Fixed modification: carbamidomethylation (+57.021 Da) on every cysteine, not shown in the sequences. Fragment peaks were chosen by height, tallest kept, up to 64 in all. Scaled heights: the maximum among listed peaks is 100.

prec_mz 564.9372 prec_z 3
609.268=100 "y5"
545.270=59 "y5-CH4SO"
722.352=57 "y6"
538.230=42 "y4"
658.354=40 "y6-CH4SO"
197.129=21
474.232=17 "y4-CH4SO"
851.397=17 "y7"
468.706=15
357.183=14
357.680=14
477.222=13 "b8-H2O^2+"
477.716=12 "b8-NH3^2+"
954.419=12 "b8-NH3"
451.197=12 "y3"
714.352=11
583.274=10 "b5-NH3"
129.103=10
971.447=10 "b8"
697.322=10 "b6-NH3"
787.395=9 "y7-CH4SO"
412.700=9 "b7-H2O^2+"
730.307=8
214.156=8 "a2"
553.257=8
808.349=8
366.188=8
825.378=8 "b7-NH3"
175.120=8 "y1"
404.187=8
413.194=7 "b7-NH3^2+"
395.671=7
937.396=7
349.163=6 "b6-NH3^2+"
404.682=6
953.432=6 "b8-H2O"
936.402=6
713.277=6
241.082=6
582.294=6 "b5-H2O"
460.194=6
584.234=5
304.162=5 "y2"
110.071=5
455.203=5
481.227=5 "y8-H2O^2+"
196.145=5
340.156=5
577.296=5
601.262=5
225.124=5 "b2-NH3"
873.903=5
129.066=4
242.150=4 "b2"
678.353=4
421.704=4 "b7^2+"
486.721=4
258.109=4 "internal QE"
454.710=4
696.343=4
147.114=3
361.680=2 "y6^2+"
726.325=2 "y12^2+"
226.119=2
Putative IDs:
- QIKDDNQEIASM[+15.9949]ER, 99%
Elemental formula: C67H113N21O28S; Calculated monoisotopic mass: 1691.7785 Da; Protein: Intraflagellar transport protein 74 homolog (IFT74, Q96LB3); Residues: 311-324; Species: Homo sapiens; Order not fixed by the main ion series: Q1-I2, K3-Q7

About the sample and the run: organism=Homo sapiens. Peptides were generated by digestion with trypsin. Precursors were fragmented using HCD.